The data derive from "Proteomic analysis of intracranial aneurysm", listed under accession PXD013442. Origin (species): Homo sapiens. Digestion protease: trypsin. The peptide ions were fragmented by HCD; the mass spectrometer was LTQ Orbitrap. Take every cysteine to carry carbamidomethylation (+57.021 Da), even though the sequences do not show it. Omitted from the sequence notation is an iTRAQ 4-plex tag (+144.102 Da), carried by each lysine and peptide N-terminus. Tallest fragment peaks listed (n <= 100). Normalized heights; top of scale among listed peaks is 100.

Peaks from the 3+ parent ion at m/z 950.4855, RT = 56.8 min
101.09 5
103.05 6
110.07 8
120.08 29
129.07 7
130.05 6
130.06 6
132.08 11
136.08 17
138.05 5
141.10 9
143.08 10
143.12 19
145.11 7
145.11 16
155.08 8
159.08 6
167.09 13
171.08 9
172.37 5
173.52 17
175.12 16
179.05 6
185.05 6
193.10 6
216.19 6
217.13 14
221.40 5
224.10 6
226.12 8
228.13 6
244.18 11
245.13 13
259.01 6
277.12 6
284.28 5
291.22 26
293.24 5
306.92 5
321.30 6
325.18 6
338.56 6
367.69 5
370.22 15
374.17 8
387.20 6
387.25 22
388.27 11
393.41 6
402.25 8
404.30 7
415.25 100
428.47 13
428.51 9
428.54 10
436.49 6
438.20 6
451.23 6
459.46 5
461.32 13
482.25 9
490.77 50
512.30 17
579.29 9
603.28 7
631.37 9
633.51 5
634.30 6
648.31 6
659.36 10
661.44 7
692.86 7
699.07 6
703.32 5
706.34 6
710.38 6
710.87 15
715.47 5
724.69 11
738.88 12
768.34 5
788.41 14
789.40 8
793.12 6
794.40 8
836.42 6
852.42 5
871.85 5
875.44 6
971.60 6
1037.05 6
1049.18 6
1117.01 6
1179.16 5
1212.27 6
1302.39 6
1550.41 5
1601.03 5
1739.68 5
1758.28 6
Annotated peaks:
y1 +R 175.12
y3 +FE 451.23
y3 2+ 226.12
y4 +Q 579.29
y6 2+ +KE 490.77
y10 2+ 710.38
y11 2+ +G 738.88
b1 +V 244.18
b3 +GN 415.25
b4 +P 512.30
b5 +F 659.36
b6 +E 788.41
y6-NH3 2+ 482.25
y12-NH3 2+ 794.40
a1 216.19
a3 387.25
a5 631.37
int PFE 374.17
imm(F) 120.08
Candidates, best first:
1) VGNPFELDTQQGPQVDKEQFER (99%)
PTMs: only the fixed ones; Monoisotopic mass: 2848.4235 Da; Matched intensity: 36%; Bonds covered: 11 of 21; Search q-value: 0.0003; Species: Homo sapiens; Order not fixed by the main ion series: G2-N3, L7-Q11, P13-D16, K17-E18, F20-E21